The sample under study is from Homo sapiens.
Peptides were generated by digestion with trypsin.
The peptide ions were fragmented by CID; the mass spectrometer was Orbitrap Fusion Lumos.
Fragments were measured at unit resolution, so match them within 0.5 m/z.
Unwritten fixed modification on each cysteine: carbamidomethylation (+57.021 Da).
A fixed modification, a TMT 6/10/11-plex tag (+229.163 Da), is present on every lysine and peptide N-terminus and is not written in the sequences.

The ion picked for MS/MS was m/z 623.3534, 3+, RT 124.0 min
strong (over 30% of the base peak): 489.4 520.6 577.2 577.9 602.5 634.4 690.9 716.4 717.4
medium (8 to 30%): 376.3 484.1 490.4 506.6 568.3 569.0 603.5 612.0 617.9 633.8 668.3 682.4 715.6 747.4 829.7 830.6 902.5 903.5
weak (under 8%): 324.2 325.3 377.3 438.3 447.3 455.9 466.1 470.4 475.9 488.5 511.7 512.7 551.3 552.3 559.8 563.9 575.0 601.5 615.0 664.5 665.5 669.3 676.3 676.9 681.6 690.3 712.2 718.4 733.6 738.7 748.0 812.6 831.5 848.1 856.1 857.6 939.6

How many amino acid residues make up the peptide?
12 residues.

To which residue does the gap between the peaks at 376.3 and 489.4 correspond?
Observed difference: 113.1. Matching residue: leucine or isoleucine (L/I). Residue mass: 113.1.

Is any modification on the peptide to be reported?
Negative.

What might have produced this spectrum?
DNAADWHNLILK (prob. 0.99)

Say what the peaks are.
376.3: y1 | 489.4: y2 | 602.5: y3 | 715.6: y4 | 829.7: y5 | 484.1: y6(2+) | 634.4: y8(2+) | 601.5: b4 | 716.4: b5 | 902.5: b6 | 520.6: b7(2+) | 633.8: b9(2+) | 747.4: b11(2+) | 812.6: y5-NH3 | 577.2: y7(2+) or b8(2+) | 377.3: y1 isotope | 490.4: y2 isotope | 717.4: b5 isotope

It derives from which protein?
Cyclin-dependent kinase 2-interacting protein (CINP, Q9BW66), residues 25 to 36.

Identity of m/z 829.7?
You are looking at y5 at m/z 829.7, which corresponds to the last 5 residues (NLILK), charge 1+.

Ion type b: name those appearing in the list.
b4, b5, b6, b7, b9 and b11.

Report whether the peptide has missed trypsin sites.
Count: 0.